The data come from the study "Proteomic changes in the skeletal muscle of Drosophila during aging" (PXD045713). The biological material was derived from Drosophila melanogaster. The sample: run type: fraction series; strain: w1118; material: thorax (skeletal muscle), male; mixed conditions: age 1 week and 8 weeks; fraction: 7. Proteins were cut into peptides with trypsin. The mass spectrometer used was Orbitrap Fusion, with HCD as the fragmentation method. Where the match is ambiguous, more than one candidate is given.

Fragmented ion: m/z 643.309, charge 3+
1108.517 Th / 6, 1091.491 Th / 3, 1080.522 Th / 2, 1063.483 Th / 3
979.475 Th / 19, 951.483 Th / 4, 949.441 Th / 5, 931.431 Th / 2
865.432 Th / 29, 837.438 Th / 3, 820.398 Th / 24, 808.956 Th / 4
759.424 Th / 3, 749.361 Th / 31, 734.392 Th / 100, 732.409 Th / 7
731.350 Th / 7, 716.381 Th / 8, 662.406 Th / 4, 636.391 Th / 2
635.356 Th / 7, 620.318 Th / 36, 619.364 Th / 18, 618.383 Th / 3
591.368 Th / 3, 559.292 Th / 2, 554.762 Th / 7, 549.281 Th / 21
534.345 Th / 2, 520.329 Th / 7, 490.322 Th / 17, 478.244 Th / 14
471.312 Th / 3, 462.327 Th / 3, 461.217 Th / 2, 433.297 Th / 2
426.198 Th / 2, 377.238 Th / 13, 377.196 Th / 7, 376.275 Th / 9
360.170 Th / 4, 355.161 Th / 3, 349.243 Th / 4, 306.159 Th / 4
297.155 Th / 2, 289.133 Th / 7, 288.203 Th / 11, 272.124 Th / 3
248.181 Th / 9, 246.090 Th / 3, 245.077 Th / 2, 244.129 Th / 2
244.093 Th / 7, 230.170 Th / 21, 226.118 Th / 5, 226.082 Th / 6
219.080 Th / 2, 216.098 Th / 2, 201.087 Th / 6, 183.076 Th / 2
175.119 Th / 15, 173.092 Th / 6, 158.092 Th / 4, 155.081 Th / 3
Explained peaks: y1 +R 175.119 | y2 +M 306.159 | y3 +A 377.196 | y4 +T 478.244 | y5 +A 549.281 | y6 +A 620.318 | y7 +E 749.361 | y8 +A 820.398 | y9 +E 949.441 | y10 +N 1063.483 | b1 +[+229.1629]-F 377.238 | b2 +I 490.322 | b3 +E 619.364 | b4 +D 734.392 | b5 +M 865.432 | b6 +N 979.475 | b7 +E 1108.517 | y1-NH3 158.092 | y2-NH3 289.133 | y3-NH3 360.170 | y4-NH3 461.217 | y7-H2O 731.350 | y9-H2O 931.431 | b4-H2O 716.381 | b7-NH3 1091.491 | a1 349.243 | a2 462.327 | a3 591.368 | a5 837.438 | a6 951.483 | a7 1080.522 | int(AT-H2O) 155.081 | int(AT) 173.092 | int(EA-H2O) 183.076 | int(EA) 201.087 | int(NE-CO) 216.098 | int(NE-H2O) 226.082 | int(AAT-H2O) 226.118 | int(NE) 244.093 | int(AAT) 244.129 | int(ED) 245.077 | int(MN) 246.090 | int(AEA) 272.124 | tag ion 230.170
Candidate: [+229.1629]-FIEDMNEAEAATAMR (prob. 0.99)
Modified residues: a TMT 6/10/11-plex tag on the N-terminus
Calculated monoisotopic mass: 1926.9018 Da
Share of listed intensity explained: 84%
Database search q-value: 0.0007
Species: Drosophila melanogaster